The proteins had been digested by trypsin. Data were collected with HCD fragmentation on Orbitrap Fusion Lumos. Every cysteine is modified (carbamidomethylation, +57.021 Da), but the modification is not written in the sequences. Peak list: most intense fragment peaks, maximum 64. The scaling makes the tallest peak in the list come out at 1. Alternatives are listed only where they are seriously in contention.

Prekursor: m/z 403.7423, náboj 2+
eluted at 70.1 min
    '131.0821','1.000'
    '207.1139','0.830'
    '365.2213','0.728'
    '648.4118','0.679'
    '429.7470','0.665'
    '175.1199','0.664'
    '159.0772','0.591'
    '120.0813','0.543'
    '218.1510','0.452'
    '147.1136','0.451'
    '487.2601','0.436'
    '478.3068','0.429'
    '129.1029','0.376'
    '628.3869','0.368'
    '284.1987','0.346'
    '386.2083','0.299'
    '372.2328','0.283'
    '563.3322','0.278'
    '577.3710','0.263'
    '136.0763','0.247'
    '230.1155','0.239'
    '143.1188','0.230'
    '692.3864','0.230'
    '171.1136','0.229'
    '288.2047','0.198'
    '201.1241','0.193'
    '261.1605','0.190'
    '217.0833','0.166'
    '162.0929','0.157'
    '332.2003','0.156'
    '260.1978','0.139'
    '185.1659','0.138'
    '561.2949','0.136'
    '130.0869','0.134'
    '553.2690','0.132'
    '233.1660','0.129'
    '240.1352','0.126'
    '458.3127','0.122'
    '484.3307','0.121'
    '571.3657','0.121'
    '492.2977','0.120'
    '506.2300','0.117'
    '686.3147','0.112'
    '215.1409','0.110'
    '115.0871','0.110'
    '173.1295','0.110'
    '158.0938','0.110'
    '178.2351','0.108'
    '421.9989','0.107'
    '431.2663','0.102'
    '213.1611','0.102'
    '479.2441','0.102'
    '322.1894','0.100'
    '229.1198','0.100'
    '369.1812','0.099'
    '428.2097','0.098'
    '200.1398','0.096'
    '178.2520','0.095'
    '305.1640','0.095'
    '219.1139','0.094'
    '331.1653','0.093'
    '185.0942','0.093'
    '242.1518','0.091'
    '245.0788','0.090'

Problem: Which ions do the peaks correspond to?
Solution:
- 147.11: y1 +K
- 218.15: y2 +A
- 365.22: y3 +F
- 478.31: y4 +I
- 577.37: y5 +V
- 648.41: y6 +A
- 159.08: b2 +SA
- 230.12: b3 +A
- 129.10: y1-H2O
- 130.09: y1-NH3
- 200.14: y2-H2O
- 201.12: y2-NH3
- 131.08: a2
- 242.15: AAV internal
- 284.20: AVI internal
- 332.20: IFA internal
- 431.27: AVIF internal
- 120.08: immonium F

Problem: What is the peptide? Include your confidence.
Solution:
  SAAVIFAK [99%]